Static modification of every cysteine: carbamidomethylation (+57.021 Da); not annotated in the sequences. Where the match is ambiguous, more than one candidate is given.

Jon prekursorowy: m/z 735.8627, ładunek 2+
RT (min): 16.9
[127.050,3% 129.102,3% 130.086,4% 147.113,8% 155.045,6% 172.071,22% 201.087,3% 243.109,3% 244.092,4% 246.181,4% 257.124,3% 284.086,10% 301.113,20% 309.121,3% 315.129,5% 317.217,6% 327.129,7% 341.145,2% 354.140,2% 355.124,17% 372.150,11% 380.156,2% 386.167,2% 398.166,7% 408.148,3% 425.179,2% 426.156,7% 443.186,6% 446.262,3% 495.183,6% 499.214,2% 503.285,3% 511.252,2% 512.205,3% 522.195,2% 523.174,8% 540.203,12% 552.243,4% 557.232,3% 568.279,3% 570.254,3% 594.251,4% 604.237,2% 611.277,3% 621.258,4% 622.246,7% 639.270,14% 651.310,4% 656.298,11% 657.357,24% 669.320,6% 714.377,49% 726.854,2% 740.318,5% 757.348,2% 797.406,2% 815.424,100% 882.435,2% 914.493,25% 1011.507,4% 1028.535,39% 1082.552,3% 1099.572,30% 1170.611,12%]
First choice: GNEAANVTGPGGEAVK, near certain, 99%
Modifications: none
Formula: C60H99N19O24
Theoretical neutral mass: 1469.7110 Da
Share of listed intensity explained: 84%
Backbone bonds with an ion: 13 of 15
Precursor neutral mass: 1469.711 Da
Residues whose order the peaks leave open: G1-N2, P10-G11
Assignments:
  815.424 y9
  714.377 y8
  1028.535 y11
  1099.572 y12
  914.493 y10
  657.357 y7
  172.071 b2
  301.113 b3
  355.124 b4-NH3
  639.270 b7-NH3
  540.203 b6-NH3
  1170.611 y13
  372.150 b4
  656.298 b7
  284.086 b3-NH3
  147.113 y1
  426.156 b5-NH3
  317.217 y3
  155.045 b2-NH3
  443.186 b5
  740.318 b8-NH3
  315.129 NEA internal
  244.092 NE internal
  246.181 y2
  130.086 y1-NH3
  1011.507 y11-NH3
  503.285 y5
  1082.552 y12-NH3
  201.087 EA internal
  257.124 AAN internal
  446.262 y4
  557.232 b6
  129.102 y1-H2O
  757.348 b8
  797.406 y9-H2O
  341.145 PGGE internal
  354.140 b4-H2O
  726.854 precursor-H2O++
  425.179 b5-H2O
  511.252 PGGEAV internal
  386.167 NEAA internal

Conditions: The sample was obtained from Nezara viridula. Conditions of this sample: material: salivary glands; sex and stage: mature female; extract: soluble protein extract, trypsin digest. The digest was prepared with trypsin. Note that the instrument was Q Exactive Plus.